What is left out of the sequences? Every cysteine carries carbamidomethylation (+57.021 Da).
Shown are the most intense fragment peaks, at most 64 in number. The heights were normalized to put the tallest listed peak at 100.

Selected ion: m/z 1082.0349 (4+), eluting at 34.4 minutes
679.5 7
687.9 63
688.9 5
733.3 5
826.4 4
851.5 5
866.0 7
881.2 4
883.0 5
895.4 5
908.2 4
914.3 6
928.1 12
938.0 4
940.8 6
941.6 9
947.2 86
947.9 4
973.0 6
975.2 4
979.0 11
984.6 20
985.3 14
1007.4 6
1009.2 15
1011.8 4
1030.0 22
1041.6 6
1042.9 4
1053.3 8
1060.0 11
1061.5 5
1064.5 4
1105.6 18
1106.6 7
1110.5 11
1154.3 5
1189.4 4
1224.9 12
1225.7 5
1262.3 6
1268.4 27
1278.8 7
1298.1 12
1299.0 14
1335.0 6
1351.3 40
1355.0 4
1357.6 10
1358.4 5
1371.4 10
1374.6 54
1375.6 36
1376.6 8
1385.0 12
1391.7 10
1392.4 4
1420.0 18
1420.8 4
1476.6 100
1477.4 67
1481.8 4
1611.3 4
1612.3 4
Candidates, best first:
#1 LVAPLKYPSLYAGDEDGKVTTSAAM[Oxidation]WGLPGDPNEQITM[Oxidation]TR (90%)
PTMs: oxidation on M25 and oxidation on M38
Formula: C190H298N48O63S2
Calculated mass: 4324.1032 Da
Error: +1.7 ppm
Explained intensity: 53%
Backbone bonds with an ion: 11 of 39
Peak annotations: 1105.6 y9+, 1374.6 y12+, 895.4 b17++, 1009.2 b19++, 1060.0 b20++, 1110.5 b21++, 1189.4 b23++, 1224.9 b24++, 1298.1 b25++, 1391.7 b26++, 928.1 b26+++, 1420.0 b27++, 947.2 b27+++, 984.6 b28+++, 1357.6 y12-NH3+, 941.6 a9+, 1268.4 y23++ or b36+++, 1476.6 y27++ or b28++, 1106.6 y9+ 13C, 1375.6 y12+ 13C

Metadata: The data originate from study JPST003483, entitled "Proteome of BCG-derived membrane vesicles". The sample was sourced from Mycobacterium tuberculosis variant bovis BCG. Sample details: strain: BCG; material: membrane vesicles; extract: SDS-PAGE in-gel tryptic digest. Digestion: trypsin. The data come from LTQ Orbitrap Velos Pro. Fragments were measured at unit resolution, so match them within 0.5 m/z.